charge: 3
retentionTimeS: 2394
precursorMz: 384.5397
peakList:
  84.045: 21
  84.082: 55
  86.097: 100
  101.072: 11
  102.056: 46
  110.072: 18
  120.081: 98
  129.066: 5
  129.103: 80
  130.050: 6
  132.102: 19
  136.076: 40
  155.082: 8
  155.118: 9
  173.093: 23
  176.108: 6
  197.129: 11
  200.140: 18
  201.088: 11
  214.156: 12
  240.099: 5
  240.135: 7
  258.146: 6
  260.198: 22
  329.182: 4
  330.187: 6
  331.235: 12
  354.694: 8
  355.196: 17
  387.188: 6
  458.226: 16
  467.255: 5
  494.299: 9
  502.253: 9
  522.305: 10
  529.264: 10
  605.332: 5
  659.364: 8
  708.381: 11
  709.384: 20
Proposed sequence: KEEAAEYAKL - very high
Formula: C51H82N12O18
Error: +8.9 ppm
Matched intensity: 47%
Cleavages seen: 8 of 9
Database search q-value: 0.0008
Order not shown by the fragments: K1-E2
Fragment assignments:
132.102 y1+
260.198 y2+
331.235 y3+
494.299 y4+
258.146 b2+
387.188 b3+
458.226 b4+
529.264 b5+
605.332 y5-H2O+
240.135 b2-H2O+
84.045 immonium E-H2O
84.082 immonium K-NH3
86.097 immonium L/I
102.056 immonium E
136.076 immonium Y

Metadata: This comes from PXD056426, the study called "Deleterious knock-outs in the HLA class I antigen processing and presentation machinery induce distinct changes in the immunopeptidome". This one is from Homo sapiens. Recorded for this sample: strain: HAP1; material: cultured cells; extract: HLA class I immunopeptides (W6/32 immunoprecipitation). The peptides were analyzed without enzymatic digestion. Fragment spectra were generated by HCD and measured on Q Exactive HF.